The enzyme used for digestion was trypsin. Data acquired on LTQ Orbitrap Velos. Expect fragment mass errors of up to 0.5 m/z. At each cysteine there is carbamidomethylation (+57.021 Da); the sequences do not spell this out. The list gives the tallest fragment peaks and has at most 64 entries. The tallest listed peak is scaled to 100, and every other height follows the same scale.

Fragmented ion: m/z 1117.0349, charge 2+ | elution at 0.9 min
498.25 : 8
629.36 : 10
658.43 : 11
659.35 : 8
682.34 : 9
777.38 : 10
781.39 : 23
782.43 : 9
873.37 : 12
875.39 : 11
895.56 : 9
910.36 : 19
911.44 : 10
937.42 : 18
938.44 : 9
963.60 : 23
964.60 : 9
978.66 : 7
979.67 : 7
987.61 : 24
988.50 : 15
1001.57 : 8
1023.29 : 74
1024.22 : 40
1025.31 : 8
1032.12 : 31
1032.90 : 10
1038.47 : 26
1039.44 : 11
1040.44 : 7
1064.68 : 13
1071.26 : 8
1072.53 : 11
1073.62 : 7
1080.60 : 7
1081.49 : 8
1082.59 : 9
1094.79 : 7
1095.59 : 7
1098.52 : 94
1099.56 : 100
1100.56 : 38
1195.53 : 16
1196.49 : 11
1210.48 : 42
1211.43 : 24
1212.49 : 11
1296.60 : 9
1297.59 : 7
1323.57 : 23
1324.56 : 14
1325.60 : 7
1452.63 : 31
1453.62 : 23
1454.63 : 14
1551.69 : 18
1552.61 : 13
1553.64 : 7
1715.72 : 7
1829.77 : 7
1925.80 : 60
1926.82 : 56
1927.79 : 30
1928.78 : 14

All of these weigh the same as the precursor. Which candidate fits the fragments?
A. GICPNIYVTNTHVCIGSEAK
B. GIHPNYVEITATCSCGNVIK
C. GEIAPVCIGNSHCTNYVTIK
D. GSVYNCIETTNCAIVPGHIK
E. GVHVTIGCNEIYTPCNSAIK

Which one? B, GIHPNYVEITATCSCGNVIK. The number of matched b and y ions is 2 for A, 17 for B, 4 for C, 4 for D and 3 for E.

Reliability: very high
Peak identities:
682.34	b6
777.38	y7
781.39	b7
782.43	b7 M+1
910.36	b8
911.44	b8 M+1
937.42	y8
938.44	y8 M+1
963.60	y17²⁺
987.61	b18²⁺
1032.12	y18²⁺
1038.47	y9
1039.44	y9 M+1
1195.53	b11
1196.49	b11 M+1
1210.48	y11
1211.43	y11 M+1
1296.60	b12
1297.59	b12 M+1
1323.57	y12
1324.56	y12 M+1
1452.63	y13
1453.62	y13 M+1
1551.69	y14
1552.61	y14 M+1
1925.80	y17
1926.82	y17 M+1